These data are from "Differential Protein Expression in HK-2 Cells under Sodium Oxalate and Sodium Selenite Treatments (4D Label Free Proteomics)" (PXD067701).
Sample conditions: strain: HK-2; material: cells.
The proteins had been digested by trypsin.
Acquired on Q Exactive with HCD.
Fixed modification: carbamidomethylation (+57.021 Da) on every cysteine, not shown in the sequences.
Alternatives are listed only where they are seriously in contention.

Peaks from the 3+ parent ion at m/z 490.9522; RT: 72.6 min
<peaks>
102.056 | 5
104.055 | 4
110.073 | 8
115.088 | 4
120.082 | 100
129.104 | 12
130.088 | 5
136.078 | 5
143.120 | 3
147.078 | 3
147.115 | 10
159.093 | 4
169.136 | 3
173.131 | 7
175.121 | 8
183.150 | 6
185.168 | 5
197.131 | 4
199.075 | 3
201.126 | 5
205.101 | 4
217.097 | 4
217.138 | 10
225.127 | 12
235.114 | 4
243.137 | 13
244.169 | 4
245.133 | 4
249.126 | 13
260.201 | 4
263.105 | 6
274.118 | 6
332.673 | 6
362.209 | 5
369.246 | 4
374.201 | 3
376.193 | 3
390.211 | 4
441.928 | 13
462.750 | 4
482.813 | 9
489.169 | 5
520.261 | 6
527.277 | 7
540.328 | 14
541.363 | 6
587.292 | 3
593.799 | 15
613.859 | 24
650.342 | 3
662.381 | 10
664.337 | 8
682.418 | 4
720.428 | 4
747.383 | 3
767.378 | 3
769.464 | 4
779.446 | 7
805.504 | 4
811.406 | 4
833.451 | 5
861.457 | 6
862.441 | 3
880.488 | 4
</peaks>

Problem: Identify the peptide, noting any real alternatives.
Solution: FPFDVQPVPLRR
Confidence: 99%

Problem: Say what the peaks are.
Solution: imm F at 120.082; y10++ at 613.859; y9++ at 540.328; y11+++ at 441.928; y11++ at 662.381; a2 at 217.138; y8++ at 482.813; y1 at 175.121; y4 at 541.363; y6++ at 369.246; b2 at 245.133; internal PFDVQ at 587.292